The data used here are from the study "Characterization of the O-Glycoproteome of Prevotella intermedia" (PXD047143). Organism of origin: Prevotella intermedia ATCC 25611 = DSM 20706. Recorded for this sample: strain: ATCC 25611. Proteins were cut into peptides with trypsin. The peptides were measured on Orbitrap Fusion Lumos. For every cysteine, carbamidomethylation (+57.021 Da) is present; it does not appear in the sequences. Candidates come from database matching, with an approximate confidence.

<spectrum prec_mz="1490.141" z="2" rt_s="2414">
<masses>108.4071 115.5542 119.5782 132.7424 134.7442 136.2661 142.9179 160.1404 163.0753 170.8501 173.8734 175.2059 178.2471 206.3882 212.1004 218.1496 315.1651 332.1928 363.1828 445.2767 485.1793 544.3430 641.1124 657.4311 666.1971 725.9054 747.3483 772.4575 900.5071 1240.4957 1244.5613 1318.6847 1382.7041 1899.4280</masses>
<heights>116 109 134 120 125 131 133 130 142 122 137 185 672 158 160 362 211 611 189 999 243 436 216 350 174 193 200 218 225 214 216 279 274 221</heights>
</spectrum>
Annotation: 218.15 = y(2), 332.19 = y(3), 445.28 = y(4), 544.34 = y(5), 657.43 = y(6), 772.46 = y(7), 900.51 = y(8), 1382.70 = y(12), 315.17 = y(3)-NH3
Call: QMQMCMQQNM[Oxidation]QAASTFM[Oxidation]QDLVLNAK
P(correct): 0.30
Could also be: QMQM[Oxidation]CMQQNMQAASTFM[Oxidation]QDLVLNAK - 0.20; QMQMCM[Oxidation]QQNMQAASTFM[Oxidation]QDLVLNAK - 0.20; QM[Oxidation]QMCMQQNMQAASTFM[Oxidation]QDLVLNAK - 0.10; something unlisted - 0.20
The fragments leave the site open.